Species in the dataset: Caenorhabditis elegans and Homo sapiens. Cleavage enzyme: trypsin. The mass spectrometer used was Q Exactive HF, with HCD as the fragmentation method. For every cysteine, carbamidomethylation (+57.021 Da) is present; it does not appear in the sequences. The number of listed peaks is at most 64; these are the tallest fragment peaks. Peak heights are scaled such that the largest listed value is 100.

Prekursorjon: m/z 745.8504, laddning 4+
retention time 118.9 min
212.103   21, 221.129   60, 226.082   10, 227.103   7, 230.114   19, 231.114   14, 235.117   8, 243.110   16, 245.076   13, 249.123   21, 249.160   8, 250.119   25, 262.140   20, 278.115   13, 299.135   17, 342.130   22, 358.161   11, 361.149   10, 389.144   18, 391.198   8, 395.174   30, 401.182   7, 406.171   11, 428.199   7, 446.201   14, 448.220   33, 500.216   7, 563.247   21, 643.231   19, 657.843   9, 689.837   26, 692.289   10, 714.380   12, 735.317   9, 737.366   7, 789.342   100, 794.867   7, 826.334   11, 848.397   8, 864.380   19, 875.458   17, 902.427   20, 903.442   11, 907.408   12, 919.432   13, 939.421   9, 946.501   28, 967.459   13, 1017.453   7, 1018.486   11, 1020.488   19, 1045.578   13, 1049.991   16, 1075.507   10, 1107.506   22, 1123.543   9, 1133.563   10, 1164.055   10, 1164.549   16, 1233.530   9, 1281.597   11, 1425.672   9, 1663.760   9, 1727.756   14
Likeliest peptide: FTQNYLDGSVKPHLM[+15.9949]SEDIPEDWDK
Match confidence: very strong, 99%
Competing matches: none
Formula: C132H194N32O45S | Mass error: +4.3 ppm | Bond coverage: 14 of 24 | Species: Caenorhabditis elegans
Ions assigned: 262.140: y2 | 448.220: y3 | 563.247: y4 | 692.289: y5 | 789.342: y6 | 395.174: y6++ | 902.427: y7 | 1017.453: y8 | 1233.530: y10 | 1727.756: y14 | 864.380: y14++ | 1049.991: y18++ | 1107.506: y19++ | 1164.055: y20++ | 249.123: b2 | 939.421: b8 | 1663.760: y14-CH4SO | 919.432: y15-H2O++ | 1075.507: y19-CH4SO++ | 231.114: b2-H2O | 221.129: a2 | 212.103: int(TQ-H2O) | 227.103: int(PE) | 230.114: int(TQ) | 235.117: int(PH) | 243.110: int(QN) | 245.076: int(ED) | 250.119: int(NY-CO) | 278.115: int(NY) | 342.130: int(PED) | 358.161: int(EDI) | 391.198: int(NYL) | 406.171: int(QNY) | 1164.549: y20++ isotope